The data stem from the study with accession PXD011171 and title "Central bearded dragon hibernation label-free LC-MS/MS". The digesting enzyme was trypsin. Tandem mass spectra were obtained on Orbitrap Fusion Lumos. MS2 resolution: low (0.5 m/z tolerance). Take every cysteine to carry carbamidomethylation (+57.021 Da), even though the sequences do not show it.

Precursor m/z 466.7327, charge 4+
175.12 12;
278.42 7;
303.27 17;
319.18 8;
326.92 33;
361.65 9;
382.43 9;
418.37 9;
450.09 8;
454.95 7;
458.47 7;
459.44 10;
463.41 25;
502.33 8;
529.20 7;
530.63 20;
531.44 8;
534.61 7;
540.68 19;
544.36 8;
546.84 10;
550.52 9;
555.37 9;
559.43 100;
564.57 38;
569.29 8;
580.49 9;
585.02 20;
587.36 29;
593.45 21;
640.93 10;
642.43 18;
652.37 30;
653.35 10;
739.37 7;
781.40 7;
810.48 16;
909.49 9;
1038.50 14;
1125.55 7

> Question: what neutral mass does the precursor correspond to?
1862.902 Da, which is the difference m/z − 1.00728 multiplied by 4.

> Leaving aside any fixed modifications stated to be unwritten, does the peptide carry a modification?
No, none to report.

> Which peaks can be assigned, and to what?
ion	m/z
y1 or b2	175.12
y4++	278.42
y2	303.27
y5++	326.92
y3	418.37
y12+++	502.33
y13+++	540.68
y4	555.37
y10++	593.45
y5	652.37
y5 isotope	653.35

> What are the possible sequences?
SSANYRAYAVEPHDKR (99%)

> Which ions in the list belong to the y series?
y2, y3, y4, y5, y10, y12 and y13.